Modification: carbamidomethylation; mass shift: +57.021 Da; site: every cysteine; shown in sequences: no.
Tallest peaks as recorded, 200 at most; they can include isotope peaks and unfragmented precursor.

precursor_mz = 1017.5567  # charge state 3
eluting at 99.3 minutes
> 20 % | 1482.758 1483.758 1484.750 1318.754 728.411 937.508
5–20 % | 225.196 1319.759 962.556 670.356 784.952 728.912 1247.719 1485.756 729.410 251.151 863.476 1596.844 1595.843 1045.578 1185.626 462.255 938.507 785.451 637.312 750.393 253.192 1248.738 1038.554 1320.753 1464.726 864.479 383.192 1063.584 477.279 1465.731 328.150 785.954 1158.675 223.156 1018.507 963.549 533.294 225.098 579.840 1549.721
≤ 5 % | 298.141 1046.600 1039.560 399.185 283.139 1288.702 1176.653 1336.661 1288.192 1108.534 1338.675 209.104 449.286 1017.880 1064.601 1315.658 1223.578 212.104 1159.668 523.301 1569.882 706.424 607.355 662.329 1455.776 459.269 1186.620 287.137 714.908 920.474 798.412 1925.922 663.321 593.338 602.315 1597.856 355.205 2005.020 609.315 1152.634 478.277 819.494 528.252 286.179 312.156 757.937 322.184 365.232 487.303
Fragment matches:
- 462.255: y4
- 533.294: y5 +A
- 670.356: y6 +H
- 937.508: y9 +PAV
- 1038.554: y10 +T
- 1185.626: y11 +F
- 1482.758: y14 +PAE
- 1595.843: y15 +L
- 253.192: b2 +(+26.02)-LL
- 477.279: b4 +SH
- 637.312: b5 +C
- 750.393: b6 +L
- 863.476: b7 +L
- 962.556: b8 +V
- 1063.584: b9 +T
- 1247.719: b11 +LA
- 1318.754: b12 +A
- 728.411: b13^2+ +H
- 784.952: b14^2+ +L
- 920.474: y9-17
- 459.269: b4-18
- 1045.578: b9-18
- 523.301: b9-18^2+
- 1158.675: b10-18
- 579.840: b10-18^2+
- 225.196: a2
- 449.286: a4
- 609.315: a5
- 209.104: internal AH
- 223.156: internal HL-28
- 225.098: internal SH
- 251.151: internal HL
- 298.141: internal PAE
- 322.184: internal AHL
- 728.912: b13^2+ 13C
- 729.410: b13^2+ 13C2
- 785.451: b14^2+ 13C
- 785.954: b14^2+ 13C2
- 864.479: b7 13C
- 938.507: y9 13C
- 1039.560: y10 13C
- 1159.668: b10-18 13C
- 1186.620: y11 13C
- 1319.759: b12 13C
- 1320.753: b12 13C2
- 1483.758: y14 13C
- 1484.750: y14 13C2
- 1485.756: y14 13C3
- 1596.844: y15 13C
- 1597.856: y15 13C2
Call: (+26.02)-LLSHCLLVTLAAHLPAEFTPAVHASLDK
Probability correct: 85%
Other candidates: n/a
Theoretical neutral mass: 3049.6423 Da; Error: +2.0 ppm; Intensity explained: 78%; Precursor neutral mass: 3049.648 Da; Order not fixed by the main ion series: L1-L2, S3-H4, L10-A11, P15-E17, P20-V22, S25-K28

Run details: Organism: Homo sapiens. The sample: material: wound fluid; clinical group: fingertip amputation wound; treatment: silicone finger cap. The digesting enzyme was trypsin. The instrument in this experiment was Q Exactive HF.